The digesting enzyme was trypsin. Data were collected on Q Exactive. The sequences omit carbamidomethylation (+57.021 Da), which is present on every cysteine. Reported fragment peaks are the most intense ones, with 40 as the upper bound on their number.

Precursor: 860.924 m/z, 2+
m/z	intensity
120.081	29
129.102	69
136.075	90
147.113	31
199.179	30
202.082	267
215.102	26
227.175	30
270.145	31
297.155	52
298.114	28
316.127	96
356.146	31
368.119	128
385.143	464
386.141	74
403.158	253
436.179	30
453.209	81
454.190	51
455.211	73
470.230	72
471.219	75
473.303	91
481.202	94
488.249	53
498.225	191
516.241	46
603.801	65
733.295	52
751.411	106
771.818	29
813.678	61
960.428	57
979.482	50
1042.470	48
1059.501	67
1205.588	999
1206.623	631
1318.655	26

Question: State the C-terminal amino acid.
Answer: Lysine [K].

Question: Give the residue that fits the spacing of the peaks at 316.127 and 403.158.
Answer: A gap of 87.031 fits serine (S), residue mass 87.032.

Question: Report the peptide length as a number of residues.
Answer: The peptide is 15 residues long.

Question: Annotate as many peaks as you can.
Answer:
147.113 → y1
473.303 → y4
751.411 → y6
1205.588 → y10
202.082 → b2
316.127 → b3
403.158 → b4
516.241 → b5
129.102 → y1-H2O
298.114 → b3-H2O
385.143 → b4-H2O
498.225 → b5-H2O
488.249 → a5
356.146 → int(PEE)
455.211 → int(PEEV)
136.075 → imm. Y

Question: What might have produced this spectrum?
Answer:
#1 SNNSIPEEVYDNLVK (0.99)